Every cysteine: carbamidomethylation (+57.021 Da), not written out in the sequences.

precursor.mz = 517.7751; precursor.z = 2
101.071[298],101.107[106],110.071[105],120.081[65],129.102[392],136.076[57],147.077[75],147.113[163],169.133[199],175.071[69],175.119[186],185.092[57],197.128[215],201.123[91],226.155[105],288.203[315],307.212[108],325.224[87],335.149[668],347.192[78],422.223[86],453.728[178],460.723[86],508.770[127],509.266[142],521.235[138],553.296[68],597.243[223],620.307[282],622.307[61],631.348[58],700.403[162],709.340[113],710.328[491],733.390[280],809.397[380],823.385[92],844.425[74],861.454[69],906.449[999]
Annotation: 175.12 (y1+ +R), 335.15 (y2+ +C), 597.24 (y4+ +FD), 710.33 (y5+ +I), 809.40 (y6+ +V), 906.45 (y7+ +P), 453.73 (y7++), 226.16 (b2+ +KP), 325.22 (b3+ +V), 700.40 (b6+ +IFD), 307.21 (b3-H2O+), 101.11 (a1+), 508.77 (prec-H2O++), 509.27 (prec-NH3++), 169.13 (internal-PV-CO), 197.13 (internal-PV), 120.08 (imm(F))
Best hit: KPVIFDCR
How sure: highly likely, 90%
Other candidates: KPVLFDCR (less likely, 10%)
The I/L forms fit the peaks equally well.
Modifications: only the fixed ones
Further peaks fit a co-eluting peptide: SSQIVDCVK, charge 2, m/z 518.26; its peaks: 147.11 (y1+), 175.07 (b2+), 521.24 (y4+), 620.31 (y5+), 733.39 (y6+), 861.45 (y7+)

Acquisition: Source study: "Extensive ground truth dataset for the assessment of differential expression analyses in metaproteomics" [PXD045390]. Digest: trypsin. MS2 spectra: HCD, acquired on Orbitrap Exploris 480.